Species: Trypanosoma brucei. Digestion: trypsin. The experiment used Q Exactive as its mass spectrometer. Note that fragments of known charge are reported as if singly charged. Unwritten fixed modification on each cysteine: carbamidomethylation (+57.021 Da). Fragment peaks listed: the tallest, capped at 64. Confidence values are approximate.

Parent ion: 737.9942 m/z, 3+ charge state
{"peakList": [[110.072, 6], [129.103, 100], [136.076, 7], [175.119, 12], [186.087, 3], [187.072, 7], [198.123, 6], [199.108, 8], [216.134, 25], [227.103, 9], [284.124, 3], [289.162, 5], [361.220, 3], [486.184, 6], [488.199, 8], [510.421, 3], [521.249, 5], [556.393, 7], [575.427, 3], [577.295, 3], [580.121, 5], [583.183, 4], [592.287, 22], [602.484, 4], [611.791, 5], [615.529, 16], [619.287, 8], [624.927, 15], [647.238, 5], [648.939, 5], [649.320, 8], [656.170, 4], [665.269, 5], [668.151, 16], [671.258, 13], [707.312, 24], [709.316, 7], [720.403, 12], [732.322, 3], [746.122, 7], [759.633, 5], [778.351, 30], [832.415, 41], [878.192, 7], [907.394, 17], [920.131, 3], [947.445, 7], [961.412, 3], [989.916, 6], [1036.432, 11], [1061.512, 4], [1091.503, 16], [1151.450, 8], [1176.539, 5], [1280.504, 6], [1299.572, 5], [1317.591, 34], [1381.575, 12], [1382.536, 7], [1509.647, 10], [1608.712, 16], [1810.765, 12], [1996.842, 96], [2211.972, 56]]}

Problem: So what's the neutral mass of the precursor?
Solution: Take the m/z, subtract 1.00728, multiply what remains by 3, and you get 2210.961 Da.

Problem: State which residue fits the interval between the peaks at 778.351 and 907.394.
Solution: The residue mass of glutamate (E) is 129.043, which matches the gap of 129.043.

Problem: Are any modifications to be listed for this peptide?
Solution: No modification to report.

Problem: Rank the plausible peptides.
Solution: SKGESDVKTEDEEADACSVR
Confidence: very strong

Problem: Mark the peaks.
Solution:
y1+	175.119
int. GE	187.072
b2-H2O+	198.123
b2-NH3+	199.108
b2+	216.134
y3+	361.220
y4+	521.249
y5+	592.287
y6+	707.312
precursor-NH3+++	732.322
y7+	778.351
y8+	907.394
y17-H2O++	961.412
y18-H2O++	989.916
y9+	1036.432
b10+	1061.512
b11+	1176.539
y11+	1280.504
y13+	1509.647
y14+	1608.712
y16+	1810.765
y18+	1996.842
precursor+	2211.972

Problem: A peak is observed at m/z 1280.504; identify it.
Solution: The peak at m/z 1280.504 is y11+: the last 11 residues (EDEEADACSVR), charge 1+.